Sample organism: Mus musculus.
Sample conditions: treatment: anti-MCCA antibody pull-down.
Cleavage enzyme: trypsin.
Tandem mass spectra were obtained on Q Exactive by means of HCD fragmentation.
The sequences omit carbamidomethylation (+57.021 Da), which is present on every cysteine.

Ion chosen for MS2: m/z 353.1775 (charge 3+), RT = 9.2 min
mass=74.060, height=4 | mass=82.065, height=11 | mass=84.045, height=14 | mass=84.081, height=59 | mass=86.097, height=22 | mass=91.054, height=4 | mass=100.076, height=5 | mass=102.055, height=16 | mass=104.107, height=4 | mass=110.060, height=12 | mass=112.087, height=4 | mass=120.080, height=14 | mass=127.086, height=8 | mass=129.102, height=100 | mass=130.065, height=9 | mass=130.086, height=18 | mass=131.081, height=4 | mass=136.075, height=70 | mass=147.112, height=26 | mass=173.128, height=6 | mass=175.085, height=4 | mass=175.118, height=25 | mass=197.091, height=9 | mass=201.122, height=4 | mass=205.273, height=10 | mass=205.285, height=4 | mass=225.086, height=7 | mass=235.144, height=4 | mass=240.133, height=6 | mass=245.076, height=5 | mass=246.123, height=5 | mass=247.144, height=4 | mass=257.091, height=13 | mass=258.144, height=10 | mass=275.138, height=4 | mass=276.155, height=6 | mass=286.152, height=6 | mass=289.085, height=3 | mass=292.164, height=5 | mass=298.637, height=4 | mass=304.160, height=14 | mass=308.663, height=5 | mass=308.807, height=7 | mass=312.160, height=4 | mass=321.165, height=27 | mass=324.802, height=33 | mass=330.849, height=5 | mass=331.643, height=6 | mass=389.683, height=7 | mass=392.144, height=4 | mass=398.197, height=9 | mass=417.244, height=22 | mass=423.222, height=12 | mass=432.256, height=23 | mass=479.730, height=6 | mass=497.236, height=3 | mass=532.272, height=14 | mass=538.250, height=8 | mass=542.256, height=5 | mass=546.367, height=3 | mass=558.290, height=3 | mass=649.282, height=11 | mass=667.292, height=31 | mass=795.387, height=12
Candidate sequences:
#1 VYKEDFEK (high)
Modified residues: none | Chemical formula: C49H72N10O16 | Monoisotopic mass: 1056.5128 Da | Cleavages seen: 7 of 7 | Organism: Mus musculus | Observed mass: 1056.511 Da | Residues whose order the peaks leave open: none
Peaks accounted for:
74.060	y_1(2+)
84.045	Imm-E-H2O
84.081	Imm-K-NH3
102.055	Imm-E
120.080	Imm-F
129.102	y_1-H2O
130.086	y_1-NH3
136.075	Imm-Y
147.112	y_1
235.144	a_2
258.144	y_2-H2O
276.155	y_2
389.683	y_6-NH3(2+)
392.144	internal EDF
398.197	y_6(2+)
423.222	y_3
479.730	y_7(2+)
538.250	y_4
649.282	y_5-H2O
667.292	y_5
795.387	y_6